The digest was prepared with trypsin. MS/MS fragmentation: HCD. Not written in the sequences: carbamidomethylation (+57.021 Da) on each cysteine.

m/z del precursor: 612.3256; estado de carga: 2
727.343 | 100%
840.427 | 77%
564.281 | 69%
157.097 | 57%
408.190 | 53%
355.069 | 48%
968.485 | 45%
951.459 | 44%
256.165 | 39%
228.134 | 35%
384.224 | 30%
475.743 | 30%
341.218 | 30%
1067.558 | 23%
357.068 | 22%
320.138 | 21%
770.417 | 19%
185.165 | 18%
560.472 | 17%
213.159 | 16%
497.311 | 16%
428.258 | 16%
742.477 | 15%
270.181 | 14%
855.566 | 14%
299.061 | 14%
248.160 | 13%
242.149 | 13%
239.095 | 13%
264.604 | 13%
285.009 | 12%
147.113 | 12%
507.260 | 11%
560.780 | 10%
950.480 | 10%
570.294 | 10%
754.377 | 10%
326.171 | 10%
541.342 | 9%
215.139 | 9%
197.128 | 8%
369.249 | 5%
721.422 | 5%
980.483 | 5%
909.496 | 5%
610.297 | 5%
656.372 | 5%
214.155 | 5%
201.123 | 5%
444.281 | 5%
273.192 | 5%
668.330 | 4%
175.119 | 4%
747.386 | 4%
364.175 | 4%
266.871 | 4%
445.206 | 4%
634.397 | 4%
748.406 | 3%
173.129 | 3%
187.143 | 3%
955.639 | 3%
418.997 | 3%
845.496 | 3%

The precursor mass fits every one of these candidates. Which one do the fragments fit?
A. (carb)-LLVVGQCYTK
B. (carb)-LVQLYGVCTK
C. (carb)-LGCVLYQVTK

Final answer: B, (carb)-LVQLYGVCTK. Matched b and y ion counts: 6 for A, 14 for B and 4 for C.

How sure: confident, 99%
Assigned peaks:
147.113,y1
157.097,b1
214.155,internal QL-CO
228.134,internal VQ
242.149,internal QL
248.160,y2
256.165,b2
341.218,internal VQL
364.175,y6(2+)
384.224,b3
408.190,y3
475.743,y8-H2O(2+)
497.311,b4
507.260,y4
564.281,y5
727.343,y6
840.427,y7
950.480,y8-H2O
951.459,y8-NH3
968.485,y8
1067.558,y9